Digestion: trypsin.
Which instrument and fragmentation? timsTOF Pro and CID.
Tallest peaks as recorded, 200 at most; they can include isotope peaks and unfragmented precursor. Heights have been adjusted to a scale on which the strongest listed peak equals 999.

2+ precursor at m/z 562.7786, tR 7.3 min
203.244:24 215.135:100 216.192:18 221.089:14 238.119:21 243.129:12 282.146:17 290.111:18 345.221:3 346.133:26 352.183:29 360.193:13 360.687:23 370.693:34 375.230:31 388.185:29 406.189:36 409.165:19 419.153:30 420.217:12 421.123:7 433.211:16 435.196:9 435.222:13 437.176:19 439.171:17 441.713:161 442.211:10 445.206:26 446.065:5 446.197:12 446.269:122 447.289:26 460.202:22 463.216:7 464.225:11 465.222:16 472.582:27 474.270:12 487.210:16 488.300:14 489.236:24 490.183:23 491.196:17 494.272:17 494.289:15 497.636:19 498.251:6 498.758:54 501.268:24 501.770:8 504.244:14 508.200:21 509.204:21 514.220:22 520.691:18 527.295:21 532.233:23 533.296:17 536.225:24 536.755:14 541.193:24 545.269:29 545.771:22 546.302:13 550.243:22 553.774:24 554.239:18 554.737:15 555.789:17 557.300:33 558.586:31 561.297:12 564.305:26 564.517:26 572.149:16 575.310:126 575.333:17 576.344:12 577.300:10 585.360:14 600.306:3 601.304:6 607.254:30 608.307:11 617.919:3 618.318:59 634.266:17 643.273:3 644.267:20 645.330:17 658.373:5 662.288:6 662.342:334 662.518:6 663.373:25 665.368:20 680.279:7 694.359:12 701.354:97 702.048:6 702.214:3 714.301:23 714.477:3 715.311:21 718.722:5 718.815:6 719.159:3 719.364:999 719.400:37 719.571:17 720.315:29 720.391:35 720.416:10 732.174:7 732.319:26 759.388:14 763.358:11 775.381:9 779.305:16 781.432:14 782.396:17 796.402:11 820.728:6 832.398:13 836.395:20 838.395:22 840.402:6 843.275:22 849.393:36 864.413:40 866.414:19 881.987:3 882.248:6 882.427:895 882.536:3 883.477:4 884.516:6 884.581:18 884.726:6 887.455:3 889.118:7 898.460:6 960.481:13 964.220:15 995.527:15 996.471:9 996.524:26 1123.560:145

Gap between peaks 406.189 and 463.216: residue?
The residue mass of glycine (G) is 57.021, which matches the gap of 57.027.

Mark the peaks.
y3 +VRT: 375.230
y4 +A: 446.269
y5 +E: 575.310
y6 +S: 662.342
y7 +G: 719.364
y7 2+: 360.193
y8 +Y: 882.427
y8 2+: 441.713
y9 +L: 995.527
y9 2+: 498.251
b2 +EL: 243.129
b3 +Y: 406.189
b4 +G: 463.216
b5 +S: 550.243
b8 +EAV: 849.393
y5-H2O: 557.300
y6-NH3: 645.330
y7-H2O: 701.354
y8-H2O: 864.413
y8-NH3 2+: 433.211
b3-H2O: 388.185
b4-H2O: 445.206
b5-H2O: 532.233
b7-H2O: 732.319
a2: 215.135
a4: 435.222
precursor-H2O 2+: 553.774
internal-YG: 221.089
y8 2+ M+1: 442.211

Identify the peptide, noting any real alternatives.
ELYGSEAVRT [99%]

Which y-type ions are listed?
y3, y4, y5, y6, y7, y8 and y9.